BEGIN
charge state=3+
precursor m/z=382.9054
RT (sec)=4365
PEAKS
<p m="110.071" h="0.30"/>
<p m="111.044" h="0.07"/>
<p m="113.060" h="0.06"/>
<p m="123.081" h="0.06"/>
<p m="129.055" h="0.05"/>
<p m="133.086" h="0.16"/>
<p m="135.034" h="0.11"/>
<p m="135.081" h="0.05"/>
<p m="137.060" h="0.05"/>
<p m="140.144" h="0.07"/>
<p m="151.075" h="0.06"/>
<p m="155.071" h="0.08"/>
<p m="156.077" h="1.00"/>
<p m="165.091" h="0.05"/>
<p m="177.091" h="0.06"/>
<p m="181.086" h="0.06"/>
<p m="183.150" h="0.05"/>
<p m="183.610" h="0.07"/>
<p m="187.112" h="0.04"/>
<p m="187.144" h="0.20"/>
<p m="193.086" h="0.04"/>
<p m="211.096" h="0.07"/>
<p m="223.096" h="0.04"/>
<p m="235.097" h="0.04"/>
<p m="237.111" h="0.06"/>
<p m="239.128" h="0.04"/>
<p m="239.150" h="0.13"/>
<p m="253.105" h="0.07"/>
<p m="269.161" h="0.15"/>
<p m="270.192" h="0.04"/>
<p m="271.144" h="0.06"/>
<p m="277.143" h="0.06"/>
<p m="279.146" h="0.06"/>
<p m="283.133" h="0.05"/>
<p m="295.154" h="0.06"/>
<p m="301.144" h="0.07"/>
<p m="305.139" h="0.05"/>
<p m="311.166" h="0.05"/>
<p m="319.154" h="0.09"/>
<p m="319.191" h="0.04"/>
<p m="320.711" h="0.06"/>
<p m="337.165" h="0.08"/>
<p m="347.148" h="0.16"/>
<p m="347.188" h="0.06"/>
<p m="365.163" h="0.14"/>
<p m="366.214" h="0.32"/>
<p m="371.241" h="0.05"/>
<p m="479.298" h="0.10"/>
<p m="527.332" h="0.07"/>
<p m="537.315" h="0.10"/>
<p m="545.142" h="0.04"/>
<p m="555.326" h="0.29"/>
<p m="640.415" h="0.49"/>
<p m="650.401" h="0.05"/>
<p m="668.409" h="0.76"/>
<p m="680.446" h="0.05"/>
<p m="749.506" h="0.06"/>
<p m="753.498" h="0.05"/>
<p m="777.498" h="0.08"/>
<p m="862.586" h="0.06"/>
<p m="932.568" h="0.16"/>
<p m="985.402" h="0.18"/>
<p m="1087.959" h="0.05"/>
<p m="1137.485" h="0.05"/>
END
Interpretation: TLRPSLLPLH
Posterior probability: 99%
Runners-up: none in contention
Molecular formula: C53H91N15O13
Precursor error: +2.0 ppm
Explained intensity: 56%
Cleavages seen: 7 of 9
Source protein: Peptidyl-prolyl cis-trans isomerase FKBP11 (FKBP11, Q9NYL4)
Organism: Homo sapiens
Precursor neutral mass: 1145.694 Da
Order taken from the database: T1-L2, P4-S5
Interpreted peaks: 156.077: y1 | 668.409: b6 | 640.415: a6 | 366.214: y3 | 110.071: Imm-H | 555.326: b5 | 187.144: a2 | 932.568: y8 | 269.161: y2 | 479.298: y4 | 537.315: b5-H2O | 183.610: y3++ | 527.332: a5 | 650.401: b6-H2O | 371.241: b3 | 270.192: int. LR

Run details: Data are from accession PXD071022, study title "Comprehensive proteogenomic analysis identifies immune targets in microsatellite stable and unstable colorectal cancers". Sample species: Homo sapiens. Recorded for this sample: material: primary tumor tissue (colon); clinical group: colorectal adenocarcinoma; extract: HLA class I peptides (W6/32 immunoprecipitation). Protease treatment was omitted before the peptides were measured. For these measurements the instrument was Orbitrap Ascend.